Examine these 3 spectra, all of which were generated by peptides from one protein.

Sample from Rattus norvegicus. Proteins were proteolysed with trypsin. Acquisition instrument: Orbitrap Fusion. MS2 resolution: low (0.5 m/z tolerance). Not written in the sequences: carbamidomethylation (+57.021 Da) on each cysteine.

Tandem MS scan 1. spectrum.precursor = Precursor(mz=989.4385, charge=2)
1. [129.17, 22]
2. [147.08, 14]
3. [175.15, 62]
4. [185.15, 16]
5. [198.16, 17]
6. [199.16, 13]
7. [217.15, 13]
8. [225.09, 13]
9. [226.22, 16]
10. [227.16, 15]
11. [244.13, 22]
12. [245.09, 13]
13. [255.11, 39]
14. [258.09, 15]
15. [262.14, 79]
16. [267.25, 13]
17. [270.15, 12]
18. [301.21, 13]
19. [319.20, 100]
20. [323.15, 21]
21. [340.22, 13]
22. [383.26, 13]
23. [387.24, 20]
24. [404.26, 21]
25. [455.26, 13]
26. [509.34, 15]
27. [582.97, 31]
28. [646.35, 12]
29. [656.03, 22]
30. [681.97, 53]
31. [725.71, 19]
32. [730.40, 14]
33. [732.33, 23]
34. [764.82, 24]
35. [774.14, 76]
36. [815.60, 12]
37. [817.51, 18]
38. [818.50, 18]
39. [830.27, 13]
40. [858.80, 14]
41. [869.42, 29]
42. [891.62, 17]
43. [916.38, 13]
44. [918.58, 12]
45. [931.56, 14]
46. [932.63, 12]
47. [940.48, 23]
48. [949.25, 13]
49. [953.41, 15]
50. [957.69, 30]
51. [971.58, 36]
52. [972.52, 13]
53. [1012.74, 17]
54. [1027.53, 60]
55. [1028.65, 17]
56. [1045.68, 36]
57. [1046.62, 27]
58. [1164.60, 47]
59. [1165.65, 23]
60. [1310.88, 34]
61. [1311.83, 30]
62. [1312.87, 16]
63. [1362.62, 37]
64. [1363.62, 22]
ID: M[Oxidation]NGLPSPTHSAHCSFYR (confidence 0.99)
Ion assignments: y1+ at 175.15, b2-H2O+ at 244.13, b2+ at 262.14, b3-H2O+ at 301.21, b3+ at 319.20, a4+ at 404.26, y9++ at 582.97, y11++ at 681.97, y5+ at 732.33, y13++ at 774.14, y6+ at 869.42, y7+ at 940.48, y8+ at 1027.53, y8+ isotope at 1028.65, y9+ at 1164.60, y9+ isotope at 1165.65, y11+ at 1362.62, y11+ isotope at 1363.62

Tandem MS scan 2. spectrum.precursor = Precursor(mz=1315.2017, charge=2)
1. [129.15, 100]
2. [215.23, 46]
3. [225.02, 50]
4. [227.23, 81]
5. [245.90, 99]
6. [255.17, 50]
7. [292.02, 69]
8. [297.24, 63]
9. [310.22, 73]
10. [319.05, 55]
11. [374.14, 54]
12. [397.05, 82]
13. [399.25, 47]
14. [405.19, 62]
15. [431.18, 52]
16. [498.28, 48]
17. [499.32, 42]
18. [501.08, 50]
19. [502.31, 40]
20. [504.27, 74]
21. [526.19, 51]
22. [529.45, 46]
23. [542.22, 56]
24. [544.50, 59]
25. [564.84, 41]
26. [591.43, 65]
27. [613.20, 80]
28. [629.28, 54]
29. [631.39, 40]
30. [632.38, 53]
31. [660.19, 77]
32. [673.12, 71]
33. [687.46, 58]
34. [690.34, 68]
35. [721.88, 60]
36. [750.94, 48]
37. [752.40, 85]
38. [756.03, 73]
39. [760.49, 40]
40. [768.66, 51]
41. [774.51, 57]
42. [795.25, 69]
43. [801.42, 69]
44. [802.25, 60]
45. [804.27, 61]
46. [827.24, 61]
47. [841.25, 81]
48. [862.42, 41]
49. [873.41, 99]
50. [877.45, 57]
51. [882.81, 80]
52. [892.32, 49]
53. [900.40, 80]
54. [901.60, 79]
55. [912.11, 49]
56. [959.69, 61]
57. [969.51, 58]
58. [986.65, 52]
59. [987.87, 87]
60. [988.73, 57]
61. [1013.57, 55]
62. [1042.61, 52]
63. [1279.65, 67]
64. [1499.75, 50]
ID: TAHSFEQVLTDITEAIKLETGVVK (confidence 0.98)
Ion assignments: y2+ at 245.90, b3-H2O+ at 292.02, b3+ at 310.22, b4+ at 397.05, b5-H2O+ at 526.19, y6+ at 632.38, b6+ at 673.12, b7+ at 801.42, y8+ at 873.41, b8+ at 900.40, y9+ at 986.65, b9+ at 1013.57

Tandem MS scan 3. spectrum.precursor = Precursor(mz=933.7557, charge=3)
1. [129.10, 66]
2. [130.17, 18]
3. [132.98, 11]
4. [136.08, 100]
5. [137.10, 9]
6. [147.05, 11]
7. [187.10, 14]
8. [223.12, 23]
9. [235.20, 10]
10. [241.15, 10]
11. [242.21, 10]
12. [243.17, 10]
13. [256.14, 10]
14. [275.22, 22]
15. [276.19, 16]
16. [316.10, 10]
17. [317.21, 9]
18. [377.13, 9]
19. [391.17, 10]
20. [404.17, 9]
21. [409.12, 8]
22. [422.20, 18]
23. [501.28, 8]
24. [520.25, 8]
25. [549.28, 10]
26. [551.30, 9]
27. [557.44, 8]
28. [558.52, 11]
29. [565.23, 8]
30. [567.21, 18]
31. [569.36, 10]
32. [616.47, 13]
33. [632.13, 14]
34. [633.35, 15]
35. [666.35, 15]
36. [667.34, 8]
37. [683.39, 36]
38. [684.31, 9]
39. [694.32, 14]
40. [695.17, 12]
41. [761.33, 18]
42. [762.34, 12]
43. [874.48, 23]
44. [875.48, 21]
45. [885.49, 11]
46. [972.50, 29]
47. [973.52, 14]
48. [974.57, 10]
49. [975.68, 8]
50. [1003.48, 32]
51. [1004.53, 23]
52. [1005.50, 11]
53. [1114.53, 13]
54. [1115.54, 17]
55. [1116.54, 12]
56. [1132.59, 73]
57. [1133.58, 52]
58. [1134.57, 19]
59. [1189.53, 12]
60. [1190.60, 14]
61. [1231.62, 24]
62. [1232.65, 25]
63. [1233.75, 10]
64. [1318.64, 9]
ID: KIGSMDELEEGESYVCSSDNFFKK (confidence 0.99)
Ion assignments: y1-H2O+ at 129.10, imm Y at 136.08, y1+ at 147.05, y2+ at 275.22, y3+ at 422.20, y4+ at 569.36, y10++ at 616.47, y5-NH3+ at 666.35, y5-NH3+ isotope at 667.34, y5+ at 683.39, y5+ isotope at 684.31, b13-H2O++ at 694.32, b7+ at 761.33, b8+ at 874.48, y7+ at 885.49, y8+ at 972.50, y8+ isotope at 973.52, b9+ at 1003.48, b9+ isotope at 1004.53, b10-H2O+ or y9-H2O+ at 1114.53, b10-NH3+ or y9-NH3+ at 1115.54, y9+ or b10+ at 1132.59, b11+ or b21++ at 1189.53, y10+ at 1231.62, b12+ at 1318.64

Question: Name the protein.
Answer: Neuronal migration protein doublecortin (Dcx, Q9ESI7).

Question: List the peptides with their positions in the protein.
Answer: MNGLPSPTHSAHCSFYR (23-39), KIGSMDELEEGESYVCSSDNFFKK (112-135), TAHSFEQVLTDITEAIKLETGVVK (203-226).

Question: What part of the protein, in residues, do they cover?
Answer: 65/365 residues (18%).